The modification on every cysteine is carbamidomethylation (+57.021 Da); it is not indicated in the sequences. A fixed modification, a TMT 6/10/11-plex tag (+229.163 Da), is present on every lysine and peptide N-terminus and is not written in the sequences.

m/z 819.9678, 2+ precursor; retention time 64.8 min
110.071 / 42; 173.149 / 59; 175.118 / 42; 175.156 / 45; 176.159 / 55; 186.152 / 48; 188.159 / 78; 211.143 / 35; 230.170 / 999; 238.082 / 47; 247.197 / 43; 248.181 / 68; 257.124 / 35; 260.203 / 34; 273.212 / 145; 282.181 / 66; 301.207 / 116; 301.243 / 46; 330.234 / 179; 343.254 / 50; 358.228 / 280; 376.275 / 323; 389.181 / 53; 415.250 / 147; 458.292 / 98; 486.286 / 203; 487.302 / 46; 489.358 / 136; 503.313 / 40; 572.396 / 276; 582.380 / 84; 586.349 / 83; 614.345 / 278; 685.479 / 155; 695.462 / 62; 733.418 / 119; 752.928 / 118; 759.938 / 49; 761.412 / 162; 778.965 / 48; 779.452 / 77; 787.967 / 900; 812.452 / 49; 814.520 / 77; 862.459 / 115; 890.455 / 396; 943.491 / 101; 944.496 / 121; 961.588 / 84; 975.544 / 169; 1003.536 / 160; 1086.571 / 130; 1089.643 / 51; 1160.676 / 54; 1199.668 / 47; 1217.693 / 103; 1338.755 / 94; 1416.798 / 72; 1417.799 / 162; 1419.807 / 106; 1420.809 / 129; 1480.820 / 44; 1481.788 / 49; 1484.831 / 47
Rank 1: QGAQFEIM[Oxidation]LK 0.99
Mods: oxidation on M8
Formula: C68[13C]8H125N15[15N]2O20S
Monoisotopic mass: 1637.9217 Da
Error: -0.4 ppm
Matched intensity: 67%
Bonds covered: 9 of 9
Precursor neutral mass: 1637.921 Da
Residues whose order the peaks leave open: none
What each peak is: [(230.170, "tag ion"), (257.124, "int. GAQ"), (330.234, "a1"), (358.228, "b1"), (376.275, "y1"), (415.250, "b2"), (458.292, "a3"), (486.286, "b3"), (489.358, "y2"), (572.396, "y3-CH4SO"), (586.349, "a4"), (614.345, "b4"), (685.479, "y4-CH4SO"), (733.418, "a5"), (761.412, "b5"), (787.967, "prec-CH4SO++"), (814.520, "y5-CH4SO"), (862.459, "a6"), (890.455, "b6"), (961.588, "y6-CH4SO"), (975.544, "a7"), (1003.536, "b7"), (1086.571, "b8-CH4SO"), (1089.643, "y7-CH4SO"), (1199.668, "b9-CH4SO")]

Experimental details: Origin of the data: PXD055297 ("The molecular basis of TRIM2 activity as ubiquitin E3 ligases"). The study covers Homo sapiens and Mus musculus. Experimental condition: method: TMT isobaric labelling, high pH reversed-phase fractionation, nanoLC-MS/MS DDA; fraction: fraction 3. Protein digestion was performed with trypsin. Peptide fragmentation: HCD.